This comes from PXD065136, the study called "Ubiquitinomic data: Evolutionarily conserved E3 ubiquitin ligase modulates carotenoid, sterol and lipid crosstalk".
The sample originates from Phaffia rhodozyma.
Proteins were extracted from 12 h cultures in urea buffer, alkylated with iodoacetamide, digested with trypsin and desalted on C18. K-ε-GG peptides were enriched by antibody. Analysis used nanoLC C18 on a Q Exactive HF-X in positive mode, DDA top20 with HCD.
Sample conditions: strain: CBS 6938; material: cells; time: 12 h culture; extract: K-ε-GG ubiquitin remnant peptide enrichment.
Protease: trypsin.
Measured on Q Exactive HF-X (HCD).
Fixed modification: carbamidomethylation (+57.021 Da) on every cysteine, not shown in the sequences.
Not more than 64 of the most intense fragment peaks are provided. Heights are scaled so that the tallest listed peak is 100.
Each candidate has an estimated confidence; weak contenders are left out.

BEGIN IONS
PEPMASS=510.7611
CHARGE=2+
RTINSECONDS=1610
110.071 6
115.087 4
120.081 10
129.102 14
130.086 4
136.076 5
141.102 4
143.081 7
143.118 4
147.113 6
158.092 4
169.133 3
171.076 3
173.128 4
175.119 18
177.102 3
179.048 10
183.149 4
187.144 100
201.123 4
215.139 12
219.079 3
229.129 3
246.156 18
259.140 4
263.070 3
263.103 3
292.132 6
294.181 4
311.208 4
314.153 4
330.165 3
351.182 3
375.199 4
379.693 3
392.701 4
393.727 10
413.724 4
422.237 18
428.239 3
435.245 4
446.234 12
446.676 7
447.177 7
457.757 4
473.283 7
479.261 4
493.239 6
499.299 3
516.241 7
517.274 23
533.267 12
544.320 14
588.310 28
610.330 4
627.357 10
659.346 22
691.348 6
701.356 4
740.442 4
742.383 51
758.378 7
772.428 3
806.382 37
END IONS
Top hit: TIDM(ox)ANIAR
Assignment confidence: 99%
Elemental formula: C41H73N13O15S
Precursor error: +0.7 ppm
Backbone bonds with an ion: 6 of 8
From protein: Pyruvate carboxylase (A0A0F7SPN6)
Position in protein: 605-613
Species: Phaffia rhodozyma
Measured neutral mass: 1019.508 Da
Stretches of unproven order: T1-I2, N6-I7
Fragment assignments: 158.092 y1-17 | 175.119 y1 | 187.144 a2 | 215.139 b2 | 229.129 y2-17 | 246.156 y2 | 330.165 b3 | 473.283 y4 | 544.320 y5 | 627.357 y6-64 | 691.348 y6 | 742.383 y7-64 | 806.382 y7